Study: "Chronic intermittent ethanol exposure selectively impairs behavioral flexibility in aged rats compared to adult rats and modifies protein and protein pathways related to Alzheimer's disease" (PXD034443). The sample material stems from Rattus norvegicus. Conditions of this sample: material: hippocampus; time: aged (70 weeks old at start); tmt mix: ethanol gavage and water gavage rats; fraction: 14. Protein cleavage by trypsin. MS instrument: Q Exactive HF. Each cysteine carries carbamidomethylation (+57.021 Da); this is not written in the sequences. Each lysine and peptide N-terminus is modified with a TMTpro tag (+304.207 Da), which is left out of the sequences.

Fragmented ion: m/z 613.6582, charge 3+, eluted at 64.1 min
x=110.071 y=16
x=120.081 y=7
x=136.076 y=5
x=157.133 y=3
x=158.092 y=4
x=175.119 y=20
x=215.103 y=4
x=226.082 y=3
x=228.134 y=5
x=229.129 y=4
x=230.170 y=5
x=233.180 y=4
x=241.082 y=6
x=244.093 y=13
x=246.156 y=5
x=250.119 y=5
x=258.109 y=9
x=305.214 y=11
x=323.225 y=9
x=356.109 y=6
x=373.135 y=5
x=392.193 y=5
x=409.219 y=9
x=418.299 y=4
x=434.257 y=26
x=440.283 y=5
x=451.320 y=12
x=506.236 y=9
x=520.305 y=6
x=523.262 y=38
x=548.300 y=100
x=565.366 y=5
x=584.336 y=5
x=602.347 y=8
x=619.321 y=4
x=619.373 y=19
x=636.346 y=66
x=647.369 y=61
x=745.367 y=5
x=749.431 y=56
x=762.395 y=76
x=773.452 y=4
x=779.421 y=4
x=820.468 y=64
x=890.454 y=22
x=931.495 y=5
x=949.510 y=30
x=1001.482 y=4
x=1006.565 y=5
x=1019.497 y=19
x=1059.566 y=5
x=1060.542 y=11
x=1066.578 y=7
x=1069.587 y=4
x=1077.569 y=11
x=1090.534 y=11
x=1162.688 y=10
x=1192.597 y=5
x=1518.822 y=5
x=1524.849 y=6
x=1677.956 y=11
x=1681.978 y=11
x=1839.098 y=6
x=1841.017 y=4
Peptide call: ENVDQEALLNYAR (99%)
Modifications: only the fixed ones
Elemental formula: C73[13C]7H128N20[15N]2O27
Theoretical neutral mass: 1837.9495 Da
Precursor mass error: +1.8 ppm
Share of listed intensity explained: 81%
Bonds covered: 12 of 12
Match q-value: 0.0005
Protein: F-actin monooxygenase (Mical3, A0A8I6A4K7)
Position in protein: 328-340
Species: Rattus norvegicus
Neutral mass: 1837.953 Da
Peak annotations: b2 at 548.300 | b4 at 762.395 | y5 at 636.346 | y7 at 820.468 | b3 at 647.369 | y6 at 749.431 | y4 at 523.262 | y8 at 949.510 | b1 at 434.257 | b5 at 890.454 | y1 at 175.119 | b6 at 1019.497 | a3 at 619.373 | int DQ at 244.093 | y9 at 1077.569 | y9-NH3 at 1060.542 | cleaved tag at 305.214 | b7 at 1090.534 | int QE at 258.109 | y3 at 409.219 | y4-NH3 at 506.236 | a2 at 520.305 | int LN at 228.134 | y9-H2O at 1059.566 | b4-NH3 at 745.367 | y8-H2O at 931.495 | y10 at 1192.597 | imm Y at 136.076 | y2 at 246.156 | int DQE at 373.135 | y3-NH3 at 392.193 | y2-NH3 at 229.129 | y1-NH3 at 158.092 | y5-NH3 at 619.321 | int VD at 215.103 | b6-H2O at 1001.482